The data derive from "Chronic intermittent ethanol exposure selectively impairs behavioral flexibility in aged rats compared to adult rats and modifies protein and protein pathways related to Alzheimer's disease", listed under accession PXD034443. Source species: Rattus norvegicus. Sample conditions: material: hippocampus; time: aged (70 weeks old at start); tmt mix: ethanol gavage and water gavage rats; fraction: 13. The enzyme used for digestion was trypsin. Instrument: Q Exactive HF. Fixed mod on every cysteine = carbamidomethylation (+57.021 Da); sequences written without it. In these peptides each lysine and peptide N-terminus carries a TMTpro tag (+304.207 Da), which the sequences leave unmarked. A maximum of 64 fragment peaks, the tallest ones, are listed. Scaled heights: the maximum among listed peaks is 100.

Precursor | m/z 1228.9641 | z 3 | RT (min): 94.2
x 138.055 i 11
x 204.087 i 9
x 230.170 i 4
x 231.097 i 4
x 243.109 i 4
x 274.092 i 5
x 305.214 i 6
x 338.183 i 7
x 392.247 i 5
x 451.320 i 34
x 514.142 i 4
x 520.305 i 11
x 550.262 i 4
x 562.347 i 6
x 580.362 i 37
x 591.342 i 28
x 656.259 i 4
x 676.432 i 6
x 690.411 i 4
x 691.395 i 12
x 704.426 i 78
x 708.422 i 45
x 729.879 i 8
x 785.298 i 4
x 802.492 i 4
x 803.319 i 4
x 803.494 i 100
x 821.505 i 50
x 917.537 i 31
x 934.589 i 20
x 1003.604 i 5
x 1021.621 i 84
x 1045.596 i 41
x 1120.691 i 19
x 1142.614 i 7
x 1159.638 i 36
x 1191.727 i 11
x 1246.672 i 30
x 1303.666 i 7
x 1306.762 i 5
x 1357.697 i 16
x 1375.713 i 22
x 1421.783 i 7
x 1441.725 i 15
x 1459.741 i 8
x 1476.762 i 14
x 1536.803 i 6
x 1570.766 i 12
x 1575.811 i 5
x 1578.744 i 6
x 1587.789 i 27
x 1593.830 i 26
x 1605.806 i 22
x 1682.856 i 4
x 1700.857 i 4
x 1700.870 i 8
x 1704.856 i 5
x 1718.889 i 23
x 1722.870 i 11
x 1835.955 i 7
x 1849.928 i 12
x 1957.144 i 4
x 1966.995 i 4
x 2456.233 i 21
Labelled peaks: 451.320 -> y1; 580.362 -> y2; 708.422 -> y3; 821.505 -> y4; 934.589 -> y5; 1021.621 -> y6; 1120.691 -> y7; 1191.727 -> y8; 1306.762 -> y9; 1421.783 -> y10; 1536.803 -> y11; 1593.830 -> y12; 1722.870 -> y13; 1835.955 -> y14; 1966.995 -> y15; 392.247 -> b1; 520.305 -> b2; 591.342 -> b3; 704.426 -> b4; 803.494 -> b5; 917.537 -> b6; 1045.596 -> b7; 1159.638 -> b8; 1246.672 -> b9; 1375.713 -> b10; 1476.762 -> b11; 1605.806 -> b12; 1718.889 -> b13; 1849.928 -> b14; 562.347 -> y2-H2O; 690.411 -> y3-H2O; 691.395 -> y3-NH3; 1003.604 -> y6-H2O; 1575.811 -> y12-H2O; 1704.856 -> y13-H2O; 1142.614 -> b8-NH3; 1357.697 -> b10-H2O; 1459.741 -> b11-NH3; 1587.789 -> b12-H2O; 1700.870 -> b13-H2O; 676.432 -> a4; 231.097 -> int(ET); 243.109 -> int(NQ); 305.214 -> cleaved tag
Sequences that fit:
- SQAIVNQNSETELMLEGDDDAVSLLQEK | 99%
PTMs: only the fixed ones
Mass error: +0.2 ppm
Explained intensity: 87%
Cleavages seen: 27 of 27
Protein's organism: Rattus norvegicus